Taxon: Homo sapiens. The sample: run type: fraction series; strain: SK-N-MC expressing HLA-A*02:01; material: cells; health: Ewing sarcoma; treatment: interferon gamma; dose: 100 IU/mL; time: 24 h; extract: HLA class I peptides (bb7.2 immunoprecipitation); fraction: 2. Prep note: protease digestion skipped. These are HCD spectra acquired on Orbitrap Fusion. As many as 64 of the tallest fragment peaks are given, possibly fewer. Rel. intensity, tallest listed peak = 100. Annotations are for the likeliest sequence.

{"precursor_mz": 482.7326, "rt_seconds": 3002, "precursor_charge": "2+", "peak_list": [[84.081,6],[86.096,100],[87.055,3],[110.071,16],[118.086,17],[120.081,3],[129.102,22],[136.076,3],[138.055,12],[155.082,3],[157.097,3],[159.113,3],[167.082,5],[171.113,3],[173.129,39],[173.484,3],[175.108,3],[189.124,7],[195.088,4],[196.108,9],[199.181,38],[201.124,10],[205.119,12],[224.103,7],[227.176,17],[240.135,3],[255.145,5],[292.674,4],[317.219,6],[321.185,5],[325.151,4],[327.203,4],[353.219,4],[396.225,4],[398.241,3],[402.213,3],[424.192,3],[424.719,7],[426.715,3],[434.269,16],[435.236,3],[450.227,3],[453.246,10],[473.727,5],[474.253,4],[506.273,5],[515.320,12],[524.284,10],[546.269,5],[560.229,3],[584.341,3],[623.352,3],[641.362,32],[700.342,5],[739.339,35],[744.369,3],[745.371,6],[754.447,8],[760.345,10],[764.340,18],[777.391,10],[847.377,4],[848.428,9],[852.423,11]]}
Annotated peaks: y1 118.09; y2 205.12; y5 546.27; y7 764.34; b2 201.12; b7 760.35; b8 847.38; b8(2+) 424.19; y7-64 700.34; a2 173.13; precursor-18(2+) 473.73; L/I immonium 86.10; H immonium 110.07; F immonium 120.08
Hits:
  SLAM(ox)HGFSV, 0.99
Mods: oxidation on M4
Explained intensity: 39%
Backbone bonds with an ion: 4 of 8
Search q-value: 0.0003
Measured neutral mass: 963.451 Da
Residues whose order the peaks leave open: S1-L2, A3-M4, H5-F7